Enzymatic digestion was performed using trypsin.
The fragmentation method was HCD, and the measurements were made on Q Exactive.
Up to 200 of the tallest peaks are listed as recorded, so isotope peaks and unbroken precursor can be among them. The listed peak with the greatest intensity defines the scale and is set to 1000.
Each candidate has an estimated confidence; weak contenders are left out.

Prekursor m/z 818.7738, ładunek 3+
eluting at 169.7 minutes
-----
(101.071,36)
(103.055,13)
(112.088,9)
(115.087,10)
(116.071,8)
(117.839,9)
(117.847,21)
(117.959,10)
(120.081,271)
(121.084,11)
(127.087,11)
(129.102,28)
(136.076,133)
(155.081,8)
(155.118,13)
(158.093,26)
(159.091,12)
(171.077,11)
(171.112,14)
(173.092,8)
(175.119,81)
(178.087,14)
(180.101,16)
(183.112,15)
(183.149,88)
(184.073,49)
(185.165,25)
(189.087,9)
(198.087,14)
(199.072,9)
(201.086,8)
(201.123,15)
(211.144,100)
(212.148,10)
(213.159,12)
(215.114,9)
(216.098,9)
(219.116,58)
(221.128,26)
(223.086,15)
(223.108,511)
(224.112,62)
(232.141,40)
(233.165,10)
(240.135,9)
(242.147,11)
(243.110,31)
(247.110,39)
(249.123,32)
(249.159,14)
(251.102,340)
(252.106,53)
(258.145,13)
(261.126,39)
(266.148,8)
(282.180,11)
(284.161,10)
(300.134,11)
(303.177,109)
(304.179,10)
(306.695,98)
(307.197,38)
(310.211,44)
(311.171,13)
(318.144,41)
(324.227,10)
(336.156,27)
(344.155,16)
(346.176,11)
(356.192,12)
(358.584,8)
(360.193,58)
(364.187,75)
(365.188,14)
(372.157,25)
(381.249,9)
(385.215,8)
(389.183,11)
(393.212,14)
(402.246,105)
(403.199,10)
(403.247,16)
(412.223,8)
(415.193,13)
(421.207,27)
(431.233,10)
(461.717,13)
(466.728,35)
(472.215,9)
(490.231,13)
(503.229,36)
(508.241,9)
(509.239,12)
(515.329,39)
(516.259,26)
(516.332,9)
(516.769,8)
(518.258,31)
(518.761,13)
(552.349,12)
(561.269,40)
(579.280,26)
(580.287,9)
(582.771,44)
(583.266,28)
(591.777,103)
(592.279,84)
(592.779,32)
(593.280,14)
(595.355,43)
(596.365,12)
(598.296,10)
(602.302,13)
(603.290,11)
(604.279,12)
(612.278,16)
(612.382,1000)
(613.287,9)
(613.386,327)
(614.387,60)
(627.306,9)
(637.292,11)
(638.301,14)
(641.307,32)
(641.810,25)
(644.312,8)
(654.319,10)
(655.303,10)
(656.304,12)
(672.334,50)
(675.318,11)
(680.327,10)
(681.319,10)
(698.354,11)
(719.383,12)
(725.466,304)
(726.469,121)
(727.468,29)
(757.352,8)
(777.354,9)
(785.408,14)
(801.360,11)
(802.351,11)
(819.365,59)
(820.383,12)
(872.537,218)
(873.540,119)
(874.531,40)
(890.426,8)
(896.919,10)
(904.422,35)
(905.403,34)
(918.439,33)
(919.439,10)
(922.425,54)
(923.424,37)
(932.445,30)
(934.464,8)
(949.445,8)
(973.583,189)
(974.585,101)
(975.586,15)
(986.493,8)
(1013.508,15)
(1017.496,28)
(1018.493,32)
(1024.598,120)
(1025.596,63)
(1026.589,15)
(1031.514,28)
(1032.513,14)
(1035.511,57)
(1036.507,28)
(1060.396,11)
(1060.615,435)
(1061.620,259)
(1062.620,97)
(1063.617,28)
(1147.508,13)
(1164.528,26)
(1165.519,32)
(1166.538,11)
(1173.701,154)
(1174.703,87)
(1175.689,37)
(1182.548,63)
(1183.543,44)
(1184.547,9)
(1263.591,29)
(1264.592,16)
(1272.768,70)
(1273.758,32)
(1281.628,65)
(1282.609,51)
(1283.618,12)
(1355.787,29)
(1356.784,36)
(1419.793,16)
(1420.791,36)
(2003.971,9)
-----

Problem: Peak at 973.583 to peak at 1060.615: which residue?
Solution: Taking the difference yields 87.032, in agreement with serine (S), residue mass 87.032.

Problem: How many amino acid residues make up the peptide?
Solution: 23 amino acid residues.

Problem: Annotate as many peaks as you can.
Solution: y1 +R = 175.119 | y2 +G = 232.141 | y3 +A = 303.177 | y4 +V = 402.246 | y5 +L = 515.329 | y6 +P = 612.382 | y6 2+ = 306.695 | y7 +L = 725.466 | y8 +F = 872.537 | y9 +T = 973.583 | y10 +S = 1060.615 | y11 +L = 1173.701 | y12 +V = 1272.768 | y13 +M[Oxidation] = 1419.793 | b2 +SY = 251.102 | b3 +L = 364.187 | b4 +G = 421.207 | b5 +S = 508.241 | b6 +A = 579.280 | b7 +T = 680.327 | b9 +NQ = 922.425 | b10 +I = 1035.511 | b11 +M[Oxidation] = 1182.548 | y1-NH3 = 158.093 | y2-NH3 = 215.114 | y4-NH3 = 385.215 | y6-NH3 = 595.355 | b3-H2O = 346.176 | b4-H2O = 403.199 | b5-H2O = 490.231 | b6-H2O = 561.269 | b9-H2O = 904.422 | b9-NH3 = 905.403 | b10-H2O = 1017.496 | b10-NH3 = 1018.493 | b11-H2O = 1164.528 | b11-NH3 = 1165.519 | a2 = 223.108 | a4 = 393.212 | internal AT-H2O = 155.081 | internal ST-H2O = 171.077 | internal LG = 171.112 | internal AT = 173.092 | internal LS-H2O = 183.112 | internal LP-CO = 183.149 | internal VL-CO = 185.165 | internal ST = 189.087 | internal TN-H2O = 198.087 | internal LS = 201.123 | internal LP = 211.144 | internal VL = 213.159 | internal TN = 216.098 | internal M[Oxidation]V-CO = 219.116 | internal TF-CO = 221.128 | internal LGS-H2O = 240.135 | internal NQ = 243.110 | internal M[Oxidation]V = 247.110 | internal TF = 249.123 | internal LGS = 258.145 | internal IM[Oxidation] = 261.126 | internal PLV = 310.211 | internal STF-H2O = 318.144 | internal LPL = 324.227 | internal STF = 336.156 | internal TNQ = 344.155 | internal NQI = 356.192 | internal IM[Oxidation]V = 360.193 | internal PLVA = 381.249 | internal QIM[Oxidation] = 389.183 | internal ATNQ = 415.193 | internal NQIM[Oxidation] = 503.229 | Q immonium = 101.071 | R-NH3 immonium = 112.088 | F immonium = 120.081 | Y immonium = 136.076 | F immonium isotope = 121.084 | internal LP isotope = 212.148 | a2 isotope = 224.112 | b2 isotope = 252.106 | y3 isotope = 304.179 | y6 2+ isotope = 307.197 | b3 isotope = 365.188 | y4 isotope = 403.247 | y5 isotope = 516.332 | b6 isotope = 580.287 | y6 isotope = 613.386 | y6 2nd isotope = 614.387 | y7 isotope = 726.469 | y7 2nd isotope = 727.468 | y8 isotope = 873.540 | b9 isotope = 923.424 | y9 isotope = 974.585 | y9 2nd isotope = 975.586 | b10 isotope = 1036.507 | y10 isotope = 1061.620 | y10 2nd isotope = 1062.620 | y10 3rd isotope = 1063.617 | y11 isotope = 1174.703 | b11 isotope = 1183.543 | b11 2nd isotope = 1184.547

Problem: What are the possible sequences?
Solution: SYLGSATNQIM[Oxidation]VLSTFLPLVAGR [99%]

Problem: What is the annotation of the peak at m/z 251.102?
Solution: mz=251.102; ion=b2; description=the first 2 residues (SY), charge 1+